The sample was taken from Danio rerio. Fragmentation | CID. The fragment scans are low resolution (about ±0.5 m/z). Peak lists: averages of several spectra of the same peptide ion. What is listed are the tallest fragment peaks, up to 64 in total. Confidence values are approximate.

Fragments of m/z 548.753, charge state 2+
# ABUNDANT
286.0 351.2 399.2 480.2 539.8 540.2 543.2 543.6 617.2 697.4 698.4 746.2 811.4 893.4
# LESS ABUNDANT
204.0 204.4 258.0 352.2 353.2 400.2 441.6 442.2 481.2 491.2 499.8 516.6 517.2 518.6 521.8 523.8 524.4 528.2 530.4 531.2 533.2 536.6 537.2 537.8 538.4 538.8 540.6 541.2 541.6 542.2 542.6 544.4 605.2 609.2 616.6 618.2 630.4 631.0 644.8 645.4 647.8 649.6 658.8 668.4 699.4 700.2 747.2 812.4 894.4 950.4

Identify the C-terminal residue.
Lysine [K].

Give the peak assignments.
y2 +GK (204.0), y3 +F (351.2), y4 +E (480.2), y6 +M(+15.99)A (698.4), y7 +L (811.4), b3 +(+42.01)-GDA (286.0), b4 +L (399.2), b6 +M(+15.99)A (617.2), b7 +E (746.2), b8 +F (893.4), b9 +G (950.4), b5-18 (528.2), prec-18^2 (539.8), y3 13C (352.2), b4 13C (400.2), y4 13C (481.2), b6 13C (618.2), y6 13C (699.4), b7 13C (747.2), y7 13C (812.4), b8 13C (894.4)

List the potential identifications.
1) (+42.01)-GDALM(+15.99)AEFGK (99%)

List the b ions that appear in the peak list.
b3, b4, b6, b7, b8 and b9.

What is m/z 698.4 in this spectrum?
m/z 698.4, ion y6, the last 6 residues (MAEFGK), charge 1+.

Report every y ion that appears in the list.
y2, y3, y4, y6 and y7.